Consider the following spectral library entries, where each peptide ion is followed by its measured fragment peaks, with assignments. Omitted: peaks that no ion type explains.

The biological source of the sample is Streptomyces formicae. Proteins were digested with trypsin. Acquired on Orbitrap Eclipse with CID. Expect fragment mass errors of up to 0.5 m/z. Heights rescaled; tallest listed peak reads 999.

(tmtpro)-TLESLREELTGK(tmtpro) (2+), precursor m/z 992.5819
- (508.3, 264) y2
- (609.4, 401) y3
- (648.3, 431) b3
- (668.9, 449) y9++
- (722.5, 608) y4
- (980.5, 360) y6
- (983.5, 766) parent-H2O++
- (1133.6, 367) b7
- (1262.7, 999) b8
- (1336.7, 556) y9
- (1375.8, 576) b9
- (1465.8, 306) y10
- (1476.8, 531) b10
- (1533.8, 366) b11
- (1578.9, 352) y11
Estimated probability: 99%

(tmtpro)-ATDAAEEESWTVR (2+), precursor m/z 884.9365
- (376.3, 112) b1
- (592.3, 547) b3
- (648.3, 263) y5
- (734.4, 156) b5
- (875.9, 322) parent-H2O++
- (906.4, 151) y7
- (992.5, 142) b7
- (1106.5, 146) y9
- (1121.5, 308) b8
- (1177.5, 999) y10
- (1178.5, 172) y10 isotope
- (1393.7, 338) y12
Estimated probability: 99%

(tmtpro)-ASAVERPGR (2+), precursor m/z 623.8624
- (329.3, 158) y3
- (376.2, 88) b1
- (485.3, 269) y4
- (614.8, 999) parent-H2O++
- (762.4, 332) b5
- (871.4, 79) y8
- (918.5, 137) b6
Estimated probability: 99%

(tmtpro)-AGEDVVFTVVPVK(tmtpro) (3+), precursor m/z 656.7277
- (324.2, 92) y3++
- (373.7, 52) y4++
- (438.2, 27) b6++
- (451.3, 57) y1
- (511.9, 53) b7++
- (550.4, 24) y2
- (553.3, 213) b8-H2O++
- (562.3, 92) b3
- (602.8, 999) b9-H2O++
- (611.8, 81) b9++
- (646.5, 36) y9++
- (647.4, 704) y3
- (648.4, 120) y3 isotope
- (746.5, 149) y4
- (747.5, 33) y4 isotope
- (875.5, 37) b6
- (1022.5, 19) b7
- (1222.6, 17) b9
- (1321.7, 32) b10
- (1322.6, 17) b10 isotope
Estimated probability: 99%

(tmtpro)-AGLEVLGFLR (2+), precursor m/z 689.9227
- (348.2, 125) a1
- (376.3, 526) b1
- (433.2, 194) b2
- (475.3, 157) y4-NH3
- (492.2, 166) y4
- (546.4, 302) b3
- (605.3, 253) y5
- (675.4, 999) b4
- (680.9, 613) parent-H2O++
- (704.5, 800) y6
- (774.5, 547) b5
- (833.4, 222) y7
- (887.5, 450) b6
- (944.6, 504) b7
- (946.5, 188) y8
- (1003.6, 956) y9
- (1004.6, 136) y9 isotope
- (1074.6, 150) b8-NH3
- (1091.6, 418) b8
- (1204.7, 409) b9
Estimated probability: 99%